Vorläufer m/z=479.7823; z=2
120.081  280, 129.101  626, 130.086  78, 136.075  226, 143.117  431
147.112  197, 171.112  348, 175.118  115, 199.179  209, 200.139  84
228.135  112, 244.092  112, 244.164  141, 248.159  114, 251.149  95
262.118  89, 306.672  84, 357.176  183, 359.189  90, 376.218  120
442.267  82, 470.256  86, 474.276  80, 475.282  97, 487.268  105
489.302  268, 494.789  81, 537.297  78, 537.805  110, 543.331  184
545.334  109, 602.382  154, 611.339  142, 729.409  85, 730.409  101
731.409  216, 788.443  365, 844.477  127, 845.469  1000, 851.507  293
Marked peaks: 147.11 [y1], 248.16 [y2], 376.22 [y3], 489.30 [y4], 602.38 [y5], 788.44 [y7], 845.47 [y8], 171.11 [b2], 228.14 [b3], 357.18 [b4], 470.26 [b5], 129.10 [y1-H2O], 130.09 [y1-NH3], 359.19 [y3-NH3], 143.12 [a2], 200.14 [a3], 442.27 [a5], 244.09 [internal-GGE]
Best match: LGGEILQTK, 0.99
Elemental formula: C42H75N11O14 | Theoretical neutral mass: 957.5495 Da | Precursor mass error: +0.6 ppm | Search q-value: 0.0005 | From protein: DUF4789 domain-containing protein (C10F3.7, Q8IA79) | Protein positions: 169-177 | Species: Caenorhabditis elegans

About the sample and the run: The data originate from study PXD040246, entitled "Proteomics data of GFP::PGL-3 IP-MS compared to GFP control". organism=Caenorhabditis elegans. Sample details: material: embryos; treatment: heat stress (26 °C); extract: GFP-Trap immunoprecipitation. Digestion was done with trypsin. Spectra were recorded on Orbitrap Exploris 480 using HCD fragmentation.